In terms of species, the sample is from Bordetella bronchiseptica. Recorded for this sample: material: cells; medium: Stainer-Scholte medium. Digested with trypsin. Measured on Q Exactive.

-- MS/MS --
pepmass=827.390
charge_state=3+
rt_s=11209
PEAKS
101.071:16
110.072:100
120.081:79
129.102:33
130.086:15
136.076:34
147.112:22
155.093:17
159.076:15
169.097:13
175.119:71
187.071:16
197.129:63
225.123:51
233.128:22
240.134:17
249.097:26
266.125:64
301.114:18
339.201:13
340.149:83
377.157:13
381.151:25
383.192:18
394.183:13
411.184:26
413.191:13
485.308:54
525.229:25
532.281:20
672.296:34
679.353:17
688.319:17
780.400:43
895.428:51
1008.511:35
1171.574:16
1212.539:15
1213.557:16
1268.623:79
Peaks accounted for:
immonium H: 110.072
b3: 340.149
y10: 1268.623
immonium F: 120.081
y1: 175.119
internal QH: 266.125
a2: 197.129
b2: 225.123
y7: 895.428
y6: 780.400
y8: 1008.511
immonium Y: 136.076
b6: 672.296
b4: 411.184
b5: 525.229
y4: 532.281
internal DAN: 301.114
a4: 383.192
y5: 679.353
internal DA: 187.071
y9: 1171.574
immonium Q: 101.071
internal DA-CO: 159.076
b10: 1212.539
internal QHQ: 394.183
internal FQH: 413.191
Top candidate: (-17.03)-QLDANFFQHQPYLDTFNKDR (prob. 0.99)
Modified residues: cyclisation to pyroglutamate on the N-terminus | Share of listed intensity explained: 77% | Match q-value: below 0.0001 | Protein match: Lipoprotein, YaeC family (L490_4343, A0ABR4RLN1)